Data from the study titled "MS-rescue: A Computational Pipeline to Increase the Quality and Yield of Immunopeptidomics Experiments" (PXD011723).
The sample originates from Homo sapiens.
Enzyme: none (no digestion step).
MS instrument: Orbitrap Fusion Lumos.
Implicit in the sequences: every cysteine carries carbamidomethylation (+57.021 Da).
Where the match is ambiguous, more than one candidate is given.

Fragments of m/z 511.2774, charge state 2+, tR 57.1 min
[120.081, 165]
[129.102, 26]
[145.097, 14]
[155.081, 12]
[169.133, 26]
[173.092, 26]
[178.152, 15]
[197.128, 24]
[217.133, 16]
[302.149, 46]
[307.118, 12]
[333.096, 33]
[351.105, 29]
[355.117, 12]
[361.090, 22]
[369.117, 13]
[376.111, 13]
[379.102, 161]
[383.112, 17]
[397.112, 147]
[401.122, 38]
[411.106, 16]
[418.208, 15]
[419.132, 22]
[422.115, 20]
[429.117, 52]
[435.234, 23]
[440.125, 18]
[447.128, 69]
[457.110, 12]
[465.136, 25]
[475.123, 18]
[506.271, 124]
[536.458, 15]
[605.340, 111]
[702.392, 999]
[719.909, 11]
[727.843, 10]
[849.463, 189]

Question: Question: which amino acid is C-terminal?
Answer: Tyrosine [Y].

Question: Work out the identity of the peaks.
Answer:
120.081	imm. F
145.097	a2
155.081	b2-H2O
169.133	internal PV-CO
173.092	b2
197.128	internal PV
302.149	b3-H2O
418.208	y3-NH3
435.234	y3
506.271	y4
605.340	y5
702.392	y6
849.463	y7

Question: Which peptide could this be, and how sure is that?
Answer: ATFPVAPRY (0.99)

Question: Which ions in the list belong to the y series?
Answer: y3, y4, y5, y6 and y7.

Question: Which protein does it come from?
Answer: Probable ATP-dependent RNA helicase DHX37 (DHX37, Q8IY37), residues 776 to 784.

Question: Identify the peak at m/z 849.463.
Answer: That's y7 at m/z 849.463, in other words the last 7 residues (FPVAPRY), charge 1+.